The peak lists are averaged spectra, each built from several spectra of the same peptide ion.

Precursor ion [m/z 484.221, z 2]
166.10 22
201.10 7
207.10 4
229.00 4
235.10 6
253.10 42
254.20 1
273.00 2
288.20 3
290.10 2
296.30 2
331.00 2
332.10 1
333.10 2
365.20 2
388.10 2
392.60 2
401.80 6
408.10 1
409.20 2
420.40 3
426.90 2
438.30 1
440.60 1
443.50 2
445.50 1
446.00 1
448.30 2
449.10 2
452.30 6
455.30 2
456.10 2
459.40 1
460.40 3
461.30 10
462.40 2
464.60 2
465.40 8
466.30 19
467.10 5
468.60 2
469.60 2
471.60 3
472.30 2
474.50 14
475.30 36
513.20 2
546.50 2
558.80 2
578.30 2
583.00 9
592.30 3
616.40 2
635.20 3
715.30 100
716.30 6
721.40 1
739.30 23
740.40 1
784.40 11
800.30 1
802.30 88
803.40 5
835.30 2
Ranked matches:
1) DLFHCVSF (99%)
Modifications: none; Share of listed intensity explained: 70%
Interpreted peaks:
  166.10 y1
  253.10 y2
  455.30 y4
  592.30 y5
  739.30 y6
  229.00 b2
  513.20 b4
  715.30 b6
  802.30 b7
  235.10 y2-18
  784.40 b7-18
  201.10 a2
  475.30 precursor-18^2
  716.30 b6 M+1
  740.40 y6 M+1
  803.40 b7 M+1

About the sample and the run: In terms of species, the sample is from Rattus norvegicus. The spectra were recorded with CID fragmentation. Fragment m/z values are accurate only to about 0.5.